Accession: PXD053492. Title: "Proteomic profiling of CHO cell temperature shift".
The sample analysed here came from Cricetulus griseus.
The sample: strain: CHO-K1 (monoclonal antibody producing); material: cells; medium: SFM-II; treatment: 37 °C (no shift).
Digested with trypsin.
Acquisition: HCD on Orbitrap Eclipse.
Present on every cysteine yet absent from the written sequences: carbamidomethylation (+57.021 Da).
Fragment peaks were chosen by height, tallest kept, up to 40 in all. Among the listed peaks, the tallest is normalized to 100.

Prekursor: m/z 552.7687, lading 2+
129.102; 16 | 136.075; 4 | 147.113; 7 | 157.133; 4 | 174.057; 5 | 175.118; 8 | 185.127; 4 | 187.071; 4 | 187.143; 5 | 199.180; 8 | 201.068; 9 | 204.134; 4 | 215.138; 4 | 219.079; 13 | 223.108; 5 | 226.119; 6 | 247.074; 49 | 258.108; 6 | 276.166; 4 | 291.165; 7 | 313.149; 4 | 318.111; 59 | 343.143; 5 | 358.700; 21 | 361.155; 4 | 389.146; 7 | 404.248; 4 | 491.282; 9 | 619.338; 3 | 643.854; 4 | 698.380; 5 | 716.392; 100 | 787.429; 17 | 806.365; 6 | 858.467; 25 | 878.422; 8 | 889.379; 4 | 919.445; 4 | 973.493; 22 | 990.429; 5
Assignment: MDAAPQSLSGK, almost certain
Modified residues: none | Theoretical neutral mass: 1103.5281 Da | Error: -4.8 ppm | Matched intensity: 81% | Bond coverage: 10 of 10 | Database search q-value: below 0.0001 | Precursor neutral mass: 1103.523 Da
Fragment ions:
129.102  y1-H2O
147.113  y1
187.071  internal DA
204.134  y2
219.079  a2
226.119  internal PQ
247.074  b2
258.108  internal DAA
291.165  y3
313.149  internal PQS
318.111  b3
358.700  y7(2+)
361.155  a4
389.146  b4
404.248  y4
491.282  y5
619.338  y6
698.380  y7-H2O
716.392  y7
787.429  y8
858.467  y9
973.493  y10